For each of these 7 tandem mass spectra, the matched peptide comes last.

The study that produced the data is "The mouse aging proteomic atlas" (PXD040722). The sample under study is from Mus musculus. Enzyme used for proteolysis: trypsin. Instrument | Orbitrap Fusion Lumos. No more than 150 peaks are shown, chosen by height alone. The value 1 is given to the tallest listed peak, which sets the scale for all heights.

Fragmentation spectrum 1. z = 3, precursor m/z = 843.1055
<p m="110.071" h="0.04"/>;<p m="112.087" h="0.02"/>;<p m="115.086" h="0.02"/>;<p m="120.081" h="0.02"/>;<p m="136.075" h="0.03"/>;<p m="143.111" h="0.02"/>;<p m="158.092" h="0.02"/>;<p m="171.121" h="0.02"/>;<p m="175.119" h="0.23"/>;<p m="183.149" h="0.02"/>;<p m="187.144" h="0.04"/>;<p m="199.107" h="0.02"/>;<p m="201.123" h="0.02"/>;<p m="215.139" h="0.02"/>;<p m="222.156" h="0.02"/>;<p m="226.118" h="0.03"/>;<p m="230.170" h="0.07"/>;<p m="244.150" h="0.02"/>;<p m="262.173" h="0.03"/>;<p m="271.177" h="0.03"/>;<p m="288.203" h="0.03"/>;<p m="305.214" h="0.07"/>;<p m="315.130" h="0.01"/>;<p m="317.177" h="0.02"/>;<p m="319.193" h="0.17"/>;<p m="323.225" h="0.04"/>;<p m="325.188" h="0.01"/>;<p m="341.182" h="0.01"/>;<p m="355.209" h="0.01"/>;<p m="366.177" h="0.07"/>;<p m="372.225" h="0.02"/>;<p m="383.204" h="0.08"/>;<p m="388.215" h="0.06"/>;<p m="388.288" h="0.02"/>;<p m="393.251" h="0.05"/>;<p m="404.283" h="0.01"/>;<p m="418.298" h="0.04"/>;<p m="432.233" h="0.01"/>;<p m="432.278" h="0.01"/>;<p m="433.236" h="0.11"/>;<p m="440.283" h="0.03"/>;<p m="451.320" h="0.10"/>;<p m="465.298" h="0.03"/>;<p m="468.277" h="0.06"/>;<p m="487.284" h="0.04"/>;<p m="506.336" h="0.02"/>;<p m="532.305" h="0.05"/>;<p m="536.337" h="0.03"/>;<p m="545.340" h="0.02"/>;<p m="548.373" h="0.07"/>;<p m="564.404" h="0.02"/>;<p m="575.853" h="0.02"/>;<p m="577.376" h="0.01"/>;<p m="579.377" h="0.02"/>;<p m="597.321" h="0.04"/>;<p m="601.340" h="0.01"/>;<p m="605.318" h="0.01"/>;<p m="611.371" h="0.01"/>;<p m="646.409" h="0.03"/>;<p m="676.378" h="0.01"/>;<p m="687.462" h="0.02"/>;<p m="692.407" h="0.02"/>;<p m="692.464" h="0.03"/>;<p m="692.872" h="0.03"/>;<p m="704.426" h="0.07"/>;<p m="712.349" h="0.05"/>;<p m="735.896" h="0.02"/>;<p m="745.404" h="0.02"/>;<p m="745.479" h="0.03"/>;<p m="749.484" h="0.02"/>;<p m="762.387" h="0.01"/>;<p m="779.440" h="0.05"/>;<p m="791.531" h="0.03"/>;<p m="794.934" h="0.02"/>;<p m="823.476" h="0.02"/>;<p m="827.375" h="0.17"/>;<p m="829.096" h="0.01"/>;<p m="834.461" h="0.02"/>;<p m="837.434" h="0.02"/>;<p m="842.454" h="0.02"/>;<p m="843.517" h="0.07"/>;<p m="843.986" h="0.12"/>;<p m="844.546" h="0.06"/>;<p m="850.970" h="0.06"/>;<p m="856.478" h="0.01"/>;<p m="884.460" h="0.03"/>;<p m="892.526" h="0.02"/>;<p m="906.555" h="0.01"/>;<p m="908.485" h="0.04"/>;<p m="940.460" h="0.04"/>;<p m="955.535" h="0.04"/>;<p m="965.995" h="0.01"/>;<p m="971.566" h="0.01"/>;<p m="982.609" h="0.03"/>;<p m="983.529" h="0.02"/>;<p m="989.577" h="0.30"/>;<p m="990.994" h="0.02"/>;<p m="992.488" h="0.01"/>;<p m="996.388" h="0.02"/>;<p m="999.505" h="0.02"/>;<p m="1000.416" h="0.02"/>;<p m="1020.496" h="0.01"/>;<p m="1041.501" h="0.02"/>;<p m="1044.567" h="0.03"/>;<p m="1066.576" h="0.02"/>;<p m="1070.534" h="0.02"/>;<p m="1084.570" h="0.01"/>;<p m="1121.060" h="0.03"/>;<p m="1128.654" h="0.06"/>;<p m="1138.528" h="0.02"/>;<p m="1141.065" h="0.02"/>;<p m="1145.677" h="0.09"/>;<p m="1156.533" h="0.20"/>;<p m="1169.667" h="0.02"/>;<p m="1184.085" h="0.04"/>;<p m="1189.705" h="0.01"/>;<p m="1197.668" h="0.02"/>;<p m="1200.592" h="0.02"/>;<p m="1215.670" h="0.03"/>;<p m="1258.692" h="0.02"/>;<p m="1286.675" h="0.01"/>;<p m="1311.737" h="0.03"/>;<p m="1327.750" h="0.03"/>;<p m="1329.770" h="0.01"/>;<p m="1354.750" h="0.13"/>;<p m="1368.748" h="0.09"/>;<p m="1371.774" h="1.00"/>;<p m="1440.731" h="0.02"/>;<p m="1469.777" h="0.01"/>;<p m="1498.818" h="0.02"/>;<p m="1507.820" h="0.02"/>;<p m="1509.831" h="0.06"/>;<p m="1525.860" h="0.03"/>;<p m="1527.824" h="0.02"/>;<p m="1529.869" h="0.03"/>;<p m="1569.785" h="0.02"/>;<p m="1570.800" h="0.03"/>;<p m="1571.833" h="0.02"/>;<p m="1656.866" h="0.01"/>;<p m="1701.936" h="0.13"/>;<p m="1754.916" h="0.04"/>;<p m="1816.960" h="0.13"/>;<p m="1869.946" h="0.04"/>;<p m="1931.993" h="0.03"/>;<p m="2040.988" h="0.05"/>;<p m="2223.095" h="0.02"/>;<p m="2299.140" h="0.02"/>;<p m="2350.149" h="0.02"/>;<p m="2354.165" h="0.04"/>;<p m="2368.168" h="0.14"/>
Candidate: (tmtpro)-YEDDITDPERPLSFGVTLR (confidence 99%)
Chemical formula: C106[13C]7H176N26[15N]2O37 | Monoisotopic mass: 2526.2927 Da | Share of listed intensity explained: 46%
Identified fragments: 112.087 = imm R-NH3 | 120.081 = imm F | 136.075 = imm Y | 158.092 = y1-NH3 | 175.119 = y1 | 187.144 = internal-IT-CO | 201.123 = internal-LS | 215.139 = internal-IT | 271.177 = y2-NH3 | 288.203 = y2 | 305.214 = whole tag | 372.225 = y3-NH3 | 383.204 = internal-PER | 440.283 = a1 | 468.277 = b1 | 545.340 = y5 | 597.321 = b2 | 692.407 = y6 | 712.349 = b3 | 779.440 = y7 | 827.375 = b4 | 837.434 = p-NH3 3+ | 850.970 = y15 2+ | 892.526 = y8 | 908.485 = y16 2+ | 940.460 = b5 | 965.995 = y17 2+ | 971.566 = y9-H2O | 989.577 = y9 | 1020.496 = b15 2+ | 1041.501 = b6 | 1128.654 = y10-NH3 | 1138.528 = b7-H2O | 1145.677 = y10 | 1156.533 = b7 | 1354.750 = y12-NH3 | 1371.774 = y12 | 1469.777 = y13-NH3 | 2223.095 = b17-NH3

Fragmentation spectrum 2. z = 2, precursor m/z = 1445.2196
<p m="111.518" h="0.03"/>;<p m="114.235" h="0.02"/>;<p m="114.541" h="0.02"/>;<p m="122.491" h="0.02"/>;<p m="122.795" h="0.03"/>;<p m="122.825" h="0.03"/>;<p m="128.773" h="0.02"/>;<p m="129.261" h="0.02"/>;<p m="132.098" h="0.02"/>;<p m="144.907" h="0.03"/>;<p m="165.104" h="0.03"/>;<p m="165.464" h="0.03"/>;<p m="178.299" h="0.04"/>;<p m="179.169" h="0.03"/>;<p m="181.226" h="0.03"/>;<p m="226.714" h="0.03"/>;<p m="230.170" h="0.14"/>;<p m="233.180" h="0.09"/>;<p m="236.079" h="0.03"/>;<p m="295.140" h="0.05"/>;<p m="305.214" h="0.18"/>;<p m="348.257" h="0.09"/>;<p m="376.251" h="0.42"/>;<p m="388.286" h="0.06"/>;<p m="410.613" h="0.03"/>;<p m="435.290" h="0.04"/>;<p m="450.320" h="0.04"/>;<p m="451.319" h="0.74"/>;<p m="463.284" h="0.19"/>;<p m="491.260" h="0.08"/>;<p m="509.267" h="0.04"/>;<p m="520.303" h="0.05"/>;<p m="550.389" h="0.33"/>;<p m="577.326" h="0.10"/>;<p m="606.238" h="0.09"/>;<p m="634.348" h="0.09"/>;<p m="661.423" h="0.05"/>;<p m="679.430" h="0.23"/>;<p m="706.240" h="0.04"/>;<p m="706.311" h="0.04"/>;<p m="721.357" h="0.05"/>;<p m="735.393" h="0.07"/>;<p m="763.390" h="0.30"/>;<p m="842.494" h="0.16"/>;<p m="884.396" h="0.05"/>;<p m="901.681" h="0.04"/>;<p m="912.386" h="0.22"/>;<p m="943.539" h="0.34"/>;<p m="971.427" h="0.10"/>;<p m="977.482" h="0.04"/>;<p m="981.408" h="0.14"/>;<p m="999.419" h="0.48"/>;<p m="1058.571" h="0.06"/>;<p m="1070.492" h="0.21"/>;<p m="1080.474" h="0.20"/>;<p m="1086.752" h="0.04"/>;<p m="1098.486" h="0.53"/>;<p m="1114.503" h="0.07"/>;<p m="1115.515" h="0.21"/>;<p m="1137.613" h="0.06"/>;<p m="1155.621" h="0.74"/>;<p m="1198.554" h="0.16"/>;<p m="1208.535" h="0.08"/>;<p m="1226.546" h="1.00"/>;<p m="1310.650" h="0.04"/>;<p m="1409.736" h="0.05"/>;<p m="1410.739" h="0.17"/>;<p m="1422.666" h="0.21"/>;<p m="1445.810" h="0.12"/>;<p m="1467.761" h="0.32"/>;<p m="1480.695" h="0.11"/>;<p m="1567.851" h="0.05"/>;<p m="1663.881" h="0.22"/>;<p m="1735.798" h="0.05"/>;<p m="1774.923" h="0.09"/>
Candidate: [+304.2071]-ASGGGEC[+45.9877]SVQPVGPSAPDTYEVK[+304.2071] (confidence 90%)
Identified fragments: 305.214 = whole tag | 348.257 = a1 | 376.251 = b1 | 435.290 = a2 | 451.319 = y1 | 463.284 = b2 | 520.303 = b3 | 550.389 = y2 | 577.326 = b4 | 606.238 = internal-PDTYE | 634.348 = b5 | 661.423 = y3-H2O | 679.430 = y3 | 735.393 = a6 | 763.390 = b6 | 842.494 = y4 | 884.396 = a7 | 912.386 = b7 | 943.539 = y5 | 971.427 = a8 | 981.408 = b8-H2O | 999.419 = b8 | 1058.571 = y6 | 1070.492 = a9 | 1080.474 = b9-H2O | 1098.486 = b9 | 1137.613 = y7-H2O | 1155.621 = y7 | 1198.554 = a10 | 1208.535 = b10-H2O | 1226.546 = b10 | 1410.739 = y10 | 1422.666 = b12 | 1467.761 = y11 | 1663.881 = y13 | 1774.923 = y14-NH3

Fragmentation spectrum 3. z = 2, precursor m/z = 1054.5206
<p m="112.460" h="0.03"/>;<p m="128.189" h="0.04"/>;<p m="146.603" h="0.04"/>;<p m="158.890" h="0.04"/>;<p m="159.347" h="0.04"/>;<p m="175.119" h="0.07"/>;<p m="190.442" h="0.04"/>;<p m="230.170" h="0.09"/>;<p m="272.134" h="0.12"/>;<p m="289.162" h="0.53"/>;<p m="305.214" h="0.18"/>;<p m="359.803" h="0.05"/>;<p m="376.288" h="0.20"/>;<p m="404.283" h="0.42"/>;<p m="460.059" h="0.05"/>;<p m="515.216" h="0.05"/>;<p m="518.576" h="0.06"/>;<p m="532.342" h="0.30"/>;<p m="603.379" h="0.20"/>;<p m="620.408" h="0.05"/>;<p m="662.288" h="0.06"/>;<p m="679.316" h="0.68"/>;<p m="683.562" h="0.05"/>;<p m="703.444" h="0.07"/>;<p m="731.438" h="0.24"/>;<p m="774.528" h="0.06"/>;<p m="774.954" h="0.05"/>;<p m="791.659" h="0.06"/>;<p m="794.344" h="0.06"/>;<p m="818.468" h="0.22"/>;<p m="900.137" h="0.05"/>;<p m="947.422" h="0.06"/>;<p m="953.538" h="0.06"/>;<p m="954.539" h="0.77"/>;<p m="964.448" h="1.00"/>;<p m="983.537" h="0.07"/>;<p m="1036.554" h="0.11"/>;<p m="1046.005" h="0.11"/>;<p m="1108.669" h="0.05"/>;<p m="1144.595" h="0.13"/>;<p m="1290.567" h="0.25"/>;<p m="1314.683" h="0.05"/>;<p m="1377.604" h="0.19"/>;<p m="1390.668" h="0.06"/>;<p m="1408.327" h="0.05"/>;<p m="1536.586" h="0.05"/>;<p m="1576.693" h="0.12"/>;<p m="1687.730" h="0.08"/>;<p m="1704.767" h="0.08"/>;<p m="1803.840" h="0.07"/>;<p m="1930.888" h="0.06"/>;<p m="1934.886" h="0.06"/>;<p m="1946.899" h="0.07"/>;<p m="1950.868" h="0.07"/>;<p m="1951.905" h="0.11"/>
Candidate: (tmtpro)-VQAQSPNDGLDFQDNR (confidence 99%)
Chemical formula: C82[13C]7H139N25[15N]2O32 | Monoisotopic mass: 2107.0255 Da | Share of listed intensity explained: 69%
Identified fragments: 175.119 = y1 | 272.134 = y2-NH3 | 289.162 = y2 | 305.214 = whole tag | 376.288 = a1 | 404.283 = b1 | 515.216 = y4-NH3 | 532.342 = b2 | 603.379 = b3 | 662.288 = y5-NH3 | 679.316 = y5 | 703.444 = a4 | 731.438 = b4 | 794.344 = y6 | 818.468 = b5 | 947.422 = y8-NH3 | 964.448 = y8 | 1046.005 = p-NH3 2+ | 1144.595 = b8 | 1290.567 = y11 | 1377.604 = y12 | 1576.693 = y14 | 1687.730 = y15-NH3 | 1704.767 = y15

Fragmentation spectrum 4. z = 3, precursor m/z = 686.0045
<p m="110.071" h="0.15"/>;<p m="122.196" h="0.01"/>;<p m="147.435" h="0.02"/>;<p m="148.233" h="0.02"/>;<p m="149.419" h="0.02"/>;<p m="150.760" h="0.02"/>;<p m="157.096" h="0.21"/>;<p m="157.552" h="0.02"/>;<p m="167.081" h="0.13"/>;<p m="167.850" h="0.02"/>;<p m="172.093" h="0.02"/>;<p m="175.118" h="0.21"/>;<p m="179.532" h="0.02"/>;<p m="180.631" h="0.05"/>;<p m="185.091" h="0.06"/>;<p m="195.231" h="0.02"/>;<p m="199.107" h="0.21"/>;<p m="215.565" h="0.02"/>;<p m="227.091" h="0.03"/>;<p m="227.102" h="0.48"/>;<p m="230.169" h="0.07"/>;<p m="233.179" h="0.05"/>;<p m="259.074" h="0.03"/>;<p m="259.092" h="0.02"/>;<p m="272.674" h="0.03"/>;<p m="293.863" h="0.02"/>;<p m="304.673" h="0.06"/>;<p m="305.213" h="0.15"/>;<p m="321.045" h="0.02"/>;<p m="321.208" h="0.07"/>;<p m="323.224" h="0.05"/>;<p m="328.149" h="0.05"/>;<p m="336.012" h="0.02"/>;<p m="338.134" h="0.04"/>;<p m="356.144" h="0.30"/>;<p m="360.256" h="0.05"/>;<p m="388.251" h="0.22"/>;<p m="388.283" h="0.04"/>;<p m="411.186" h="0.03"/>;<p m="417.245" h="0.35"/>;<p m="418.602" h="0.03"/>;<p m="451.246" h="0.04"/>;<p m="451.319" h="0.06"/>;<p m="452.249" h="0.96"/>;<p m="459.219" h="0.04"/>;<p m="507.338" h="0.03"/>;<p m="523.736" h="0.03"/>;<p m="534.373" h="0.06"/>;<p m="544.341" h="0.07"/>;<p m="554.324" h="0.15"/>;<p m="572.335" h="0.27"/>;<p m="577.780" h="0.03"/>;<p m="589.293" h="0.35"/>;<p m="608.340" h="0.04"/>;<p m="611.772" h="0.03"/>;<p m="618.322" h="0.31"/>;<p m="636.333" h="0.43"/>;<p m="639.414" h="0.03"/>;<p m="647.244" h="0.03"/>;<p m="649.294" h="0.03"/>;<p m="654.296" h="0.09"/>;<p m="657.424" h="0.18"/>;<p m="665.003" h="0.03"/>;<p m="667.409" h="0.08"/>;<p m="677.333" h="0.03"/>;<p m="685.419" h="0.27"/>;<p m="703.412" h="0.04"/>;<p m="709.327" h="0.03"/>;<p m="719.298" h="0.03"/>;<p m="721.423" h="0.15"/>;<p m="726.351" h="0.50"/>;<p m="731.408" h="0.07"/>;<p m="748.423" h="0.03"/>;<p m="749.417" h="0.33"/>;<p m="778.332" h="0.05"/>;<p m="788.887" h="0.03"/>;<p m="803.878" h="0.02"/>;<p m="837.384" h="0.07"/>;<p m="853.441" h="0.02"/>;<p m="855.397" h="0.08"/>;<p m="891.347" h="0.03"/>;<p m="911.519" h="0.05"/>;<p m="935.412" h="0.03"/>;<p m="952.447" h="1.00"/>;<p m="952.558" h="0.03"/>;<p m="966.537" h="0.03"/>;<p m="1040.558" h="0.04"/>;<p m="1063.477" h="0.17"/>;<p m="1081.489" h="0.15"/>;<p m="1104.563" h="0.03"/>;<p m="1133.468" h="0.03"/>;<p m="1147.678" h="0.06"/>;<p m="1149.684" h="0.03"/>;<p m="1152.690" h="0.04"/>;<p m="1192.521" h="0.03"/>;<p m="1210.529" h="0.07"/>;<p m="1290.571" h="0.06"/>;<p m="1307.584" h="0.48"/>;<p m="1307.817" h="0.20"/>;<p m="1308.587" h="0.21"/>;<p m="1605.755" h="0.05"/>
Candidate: (tmtpro)-M(ox)PSIPEEPEHGDLER (confidence 99%)
Chemical formula: C81[13C]7H139N21[15N]2O31S | Monoisotopic mass: 2054.9904 Da | Share of listed intensity explained: 75%
Identified fragments: 110.071 = imm H | 157.096 = internal-PS-CO | 167.081 = internal-PS-H2O | 175.118 = y1 | 185.091 = internal-PS | 199.107 = internal-PE-CO | 227.102 = internal-PE | 259.092 = internal-EE | 305.213 = whole tag | 338.134 = internal-PEE-H2O | 356.144 = internal-PEE | 417.245 = y3 | 452.249 = b1 | 572.335 = b3-CH4SO | 589.293 = y5 | 608.340 = a3 | 618.322 = b3-H2O | 636.333 = b3 | 649.294 = internal-PEHGDL | 654.296 = y11 2+ | 685.419 = b4-CH4SO | 709.327 = y6-NH3 | 719.298 = internal-PEEPEH | 721.423 = a4 | 726.351 = y6 | 731.408 = b4-H2O | 749.417 = b4 | 837.384 = y7-H2O | 855.397 = y7 | 911.519 = b6-CH4SO | 935.412 = y8-NH3 | 952.447 = y8 | 1040.558 = b7-CH4SO | 1063.477 = y9-H2O | 1081.489 = y9 | 1104.563 = b7 | 1192.521 = y10-H2O | 1210.529 = y10 | 1307.584 = y11 | 1308.587 = y11 M+1

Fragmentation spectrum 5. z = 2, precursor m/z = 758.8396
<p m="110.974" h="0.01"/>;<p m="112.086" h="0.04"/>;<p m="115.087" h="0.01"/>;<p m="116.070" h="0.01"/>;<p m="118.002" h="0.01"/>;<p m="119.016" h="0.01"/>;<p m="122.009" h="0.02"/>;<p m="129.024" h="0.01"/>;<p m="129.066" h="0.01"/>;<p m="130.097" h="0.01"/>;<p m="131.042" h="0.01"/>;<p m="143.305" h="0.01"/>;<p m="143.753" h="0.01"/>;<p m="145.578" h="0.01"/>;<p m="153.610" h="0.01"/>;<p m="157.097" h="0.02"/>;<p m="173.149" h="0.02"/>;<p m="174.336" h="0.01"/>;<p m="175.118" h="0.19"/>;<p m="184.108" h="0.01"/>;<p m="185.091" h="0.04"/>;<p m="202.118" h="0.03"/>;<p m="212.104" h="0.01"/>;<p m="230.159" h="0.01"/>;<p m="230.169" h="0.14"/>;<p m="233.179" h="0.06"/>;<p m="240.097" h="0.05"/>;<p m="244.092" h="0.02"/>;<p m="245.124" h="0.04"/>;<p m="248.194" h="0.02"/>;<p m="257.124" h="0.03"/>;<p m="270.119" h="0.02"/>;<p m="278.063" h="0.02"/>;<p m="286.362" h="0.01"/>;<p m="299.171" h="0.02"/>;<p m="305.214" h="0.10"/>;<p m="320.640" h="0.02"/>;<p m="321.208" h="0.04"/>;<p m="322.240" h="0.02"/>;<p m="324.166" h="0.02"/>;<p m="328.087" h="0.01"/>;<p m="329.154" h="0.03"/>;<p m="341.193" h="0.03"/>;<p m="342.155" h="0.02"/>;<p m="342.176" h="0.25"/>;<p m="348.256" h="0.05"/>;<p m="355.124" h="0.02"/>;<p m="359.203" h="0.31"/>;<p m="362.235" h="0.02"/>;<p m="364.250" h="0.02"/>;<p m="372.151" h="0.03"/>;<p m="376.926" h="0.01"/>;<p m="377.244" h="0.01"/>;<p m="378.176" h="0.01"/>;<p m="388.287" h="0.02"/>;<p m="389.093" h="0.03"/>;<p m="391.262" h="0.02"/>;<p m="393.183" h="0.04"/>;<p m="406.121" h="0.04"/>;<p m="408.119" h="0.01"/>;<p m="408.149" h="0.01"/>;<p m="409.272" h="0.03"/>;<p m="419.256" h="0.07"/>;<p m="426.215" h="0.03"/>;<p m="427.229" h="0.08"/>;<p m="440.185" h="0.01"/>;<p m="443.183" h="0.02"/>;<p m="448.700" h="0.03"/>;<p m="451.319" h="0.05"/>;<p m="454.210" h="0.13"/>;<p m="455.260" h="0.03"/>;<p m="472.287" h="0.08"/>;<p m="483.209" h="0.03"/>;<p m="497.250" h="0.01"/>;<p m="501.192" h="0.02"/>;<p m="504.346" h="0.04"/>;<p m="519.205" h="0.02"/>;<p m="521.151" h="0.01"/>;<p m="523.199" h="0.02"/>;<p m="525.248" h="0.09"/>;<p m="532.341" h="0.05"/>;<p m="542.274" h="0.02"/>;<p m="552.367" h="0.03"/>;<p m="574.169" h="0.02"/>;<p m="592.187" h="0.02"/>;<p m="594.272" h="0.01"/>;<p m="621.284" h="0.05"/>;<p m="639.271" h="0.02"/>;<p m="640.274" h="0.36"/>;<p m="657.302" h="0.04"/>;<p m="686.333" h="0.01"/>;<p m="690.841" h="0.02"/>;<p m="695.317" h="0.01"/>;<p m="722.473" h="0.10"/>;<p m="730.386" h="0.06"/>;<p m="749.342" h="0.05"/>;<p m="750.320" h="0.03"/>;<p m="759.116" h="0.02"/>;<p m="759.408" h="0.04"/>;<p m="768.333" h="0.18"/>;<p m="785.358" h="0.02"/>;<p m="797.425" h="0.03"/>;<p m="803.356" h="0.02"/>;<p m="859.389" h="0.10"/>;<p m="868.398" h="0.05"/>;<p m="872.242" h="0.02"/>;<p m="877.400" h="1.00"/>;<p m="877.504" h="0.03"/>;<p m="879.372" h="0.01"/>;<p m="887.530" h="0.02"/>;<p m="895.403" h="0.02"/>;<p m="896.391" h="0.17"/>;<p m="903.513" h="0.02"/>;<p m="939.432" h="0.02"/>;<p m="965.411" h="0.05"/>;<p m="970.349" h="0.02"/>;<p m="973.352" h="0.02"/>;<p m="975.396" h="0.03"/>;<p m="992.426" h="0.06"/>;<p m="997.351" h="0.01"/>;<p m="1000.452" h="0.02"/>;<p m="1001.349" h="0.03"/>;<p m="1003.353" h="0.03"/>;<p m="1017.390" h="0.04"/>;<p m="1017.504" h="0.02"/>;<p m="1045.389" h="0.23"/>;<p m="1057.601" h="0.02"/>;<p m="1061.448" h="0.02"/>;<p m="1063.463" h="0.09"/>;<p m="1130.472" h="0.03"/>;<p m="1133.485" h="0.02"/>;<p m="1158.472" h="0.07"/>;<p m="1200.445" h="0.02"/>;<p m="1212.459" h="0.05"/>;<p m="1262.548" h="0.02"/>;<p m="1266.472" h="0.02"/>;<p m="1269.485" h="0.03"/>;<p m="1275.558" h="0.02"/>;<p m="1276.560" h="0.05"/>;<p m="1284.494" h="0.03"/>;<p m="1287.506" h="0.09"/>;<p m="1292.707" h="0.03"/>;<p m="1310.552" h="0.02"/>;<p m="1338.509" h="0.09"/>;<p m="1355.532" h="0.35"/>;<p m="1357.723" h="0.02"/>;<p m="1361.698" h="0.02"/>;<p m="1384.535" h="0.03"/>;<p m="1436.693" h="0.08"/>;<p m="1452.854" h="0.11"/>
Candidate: [+304.2071]-C[+45.9877]ADQQC[+45.9877]IPSR (confidence 90%)
Identified fragments: 112.086 = imm R-NH3 | 157.097 = internal-PS-CO | 175.118 = y1 | 185.091 = internal-PS | 244.092 = internal-DQ | 245.124 = y2-NH3 | 257.124 = internal-QQ | 278.063 = internal-QC[+45.9877] | 305.214 = whole tag | 341.193 = y3-H2O | 342.176 = y3-NH3 | 359.203 = y3 | 372.151 = internal-DQQ | 406.121 = internal-QQC[+45.9877] | 426.215 = a1 | 454.210 = b1 | 455.260 = y4-NH3 | 472.287 = y4 | 497.250 = a2 | 519.205 = internal-QQC[+45.9877]I | 521.151 = internal-DQQC[+45.9877] | 525.248 = b2 | 621.284 = y5 | 640.274 = b3 | 749.342 = y6 | 750.320 = p-NH3 2+ | 768.333 = b4 | 859.389 = y7-H2O | 868.398 = a5 | 877.400 = y7 | 879.372 = b5-NH3 | 896.391 = b5 | 975.396 = y8-NH3 | 992.426 = y8 | 1017.390 = a6 | 1045.389 = b6 | 1063.463 = y9 | 1130.472 = a7 | 1158.472 = b7

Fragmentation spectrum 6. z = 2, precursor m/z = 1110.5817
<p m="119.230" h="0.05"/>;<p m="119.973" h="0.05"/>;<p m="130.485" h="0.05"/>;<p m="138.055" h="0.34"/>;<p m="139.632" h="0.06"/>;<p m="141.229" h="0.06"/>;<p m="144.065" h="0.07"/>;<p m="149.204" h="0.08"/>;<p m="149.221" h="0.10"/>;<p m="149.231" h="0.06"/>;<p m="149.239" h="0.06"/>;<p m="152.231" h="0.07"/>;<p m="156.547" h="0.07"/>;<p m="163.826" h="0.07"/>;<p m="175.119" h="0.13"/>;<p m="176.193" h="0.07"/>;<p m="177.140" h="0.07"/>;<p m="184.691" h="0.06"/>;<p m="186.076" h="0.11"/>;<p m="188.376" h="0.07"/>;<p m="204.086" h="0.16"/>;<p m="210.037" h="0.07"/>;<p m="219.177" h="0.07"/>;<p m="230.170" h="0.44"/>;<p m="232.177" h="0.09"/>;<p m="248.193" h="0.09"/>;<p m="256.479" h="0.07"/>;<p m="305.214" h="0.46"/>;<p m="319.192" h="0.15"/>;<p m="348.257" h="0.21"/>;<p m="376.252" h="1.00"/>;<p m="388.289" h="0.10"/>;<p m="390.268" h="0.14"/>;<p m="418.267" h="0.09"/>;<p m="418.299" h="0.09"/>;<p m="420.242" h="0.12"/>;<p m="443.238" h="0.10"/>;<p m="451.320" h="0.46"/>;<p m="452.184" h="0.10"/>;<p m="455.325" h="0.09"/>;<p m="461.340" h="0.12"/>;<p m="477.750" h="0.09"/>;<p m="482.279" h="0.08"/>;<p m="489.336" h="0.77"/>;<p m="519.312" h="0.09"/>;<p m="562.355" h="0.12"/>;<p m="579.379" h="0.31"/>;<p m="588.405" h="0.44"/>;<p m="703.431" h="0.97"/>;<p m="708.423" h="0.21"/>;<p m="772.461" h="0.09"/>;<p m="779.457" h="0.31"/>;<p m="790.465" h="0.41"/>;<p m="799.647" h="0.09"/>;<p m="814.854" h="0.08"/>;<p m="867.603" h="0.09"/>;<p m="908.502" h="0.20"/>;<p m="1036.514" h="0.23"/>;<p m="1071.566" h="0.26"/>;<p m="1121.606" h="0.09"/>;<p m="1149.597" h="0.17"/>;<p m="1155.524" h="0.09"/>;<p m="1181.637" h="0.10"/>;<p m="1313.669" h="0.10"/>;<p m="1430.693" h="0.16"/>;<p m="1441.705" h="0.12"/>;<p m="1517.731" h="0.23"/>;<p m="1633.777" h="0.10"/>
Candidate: [+304.2071]-AIVDSPC[+45.9877]IYEAEQK[+304.2071] (confidence 90%)
Identified fragments: 305.214 = whole tag | 348.257 = a1 | 376.252 = b1 | 451.320 = y1 | 461.340 = a2 | 489.336 = b2 | 562.355 = y2-NH3 | 579.379 = y2 | 588.405 = b3 | 703.431 = b4 | 708.423 = y3 | 779.457 = y4 | 790.465 = b5 | 908.502 = y5 | 1036.514 = b7 | 1071.566 = y6 | 1121.606 = a8 | 1149.597 = b8 | 1430.693 = y9 | 1441.705 = b10 | 1517.731 = y10

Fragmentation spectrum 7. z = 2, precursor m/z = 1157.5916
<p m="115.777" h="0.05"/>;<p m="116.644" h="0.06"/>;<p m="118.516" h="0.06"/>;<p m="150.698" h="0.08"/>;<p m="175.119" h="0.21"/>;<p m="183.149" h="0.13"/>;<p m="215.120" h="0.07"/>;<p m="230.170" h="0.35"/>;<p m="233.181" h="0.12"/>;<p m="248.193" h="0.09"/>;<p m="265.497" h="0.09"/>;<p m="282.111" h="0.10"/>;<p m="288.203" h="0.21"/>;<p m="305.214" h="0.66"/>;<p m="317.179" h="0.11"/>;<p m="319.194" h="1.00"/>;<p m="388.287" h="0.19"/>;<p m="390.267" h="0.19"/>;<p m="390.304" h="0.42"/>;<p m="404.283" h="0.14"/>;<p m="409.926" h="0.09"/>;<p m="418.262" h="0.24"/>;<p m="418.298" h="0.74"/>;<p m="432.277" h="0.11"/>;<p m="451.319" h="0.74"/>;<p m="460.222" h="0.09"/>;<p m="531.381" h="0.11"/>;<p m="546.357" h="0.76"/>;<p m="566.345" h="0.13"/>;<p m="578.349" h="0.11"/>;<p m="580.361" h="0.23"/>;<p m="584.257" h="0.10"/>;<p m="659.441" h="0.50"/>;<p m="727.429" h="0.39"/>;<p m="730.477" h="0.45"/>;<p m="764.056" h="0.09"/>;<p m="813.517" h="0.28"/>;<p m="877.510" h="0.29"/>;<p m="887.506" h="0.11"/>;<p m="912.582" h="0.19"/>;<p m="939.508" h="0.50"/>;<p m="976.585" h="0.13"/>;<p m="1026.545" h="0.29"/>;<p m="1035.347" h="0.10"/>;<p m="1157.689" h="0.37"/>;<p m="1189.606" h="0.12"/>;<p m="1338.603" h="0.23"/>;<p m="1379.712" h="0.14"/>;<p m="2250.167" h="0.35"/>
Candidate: [+304.2071]-IQLAM[+15.9949]VC[+45.9877]YSPDFEK[+304.2071] (confidence 90%)
Identified fragments: 305.214 = whole tag | 390.304 = a1 | 418.298 = b1 | 451.319 = y1 | 460.222 = internal-QLAM[+15.9949] | 546.357 = b2 | 580.361 = y2 | 659.441 = b3 | 727.429 = y3 | 730.477 = b4 | 813.517 = b5-CH4SO | 877.510 = b5 | 912.582 = b6-CH4SO | 939.508 = y5 | 976.585 = b6 | 1026.545 = y6 | 1189.606 = y7 | 1338.603 = y8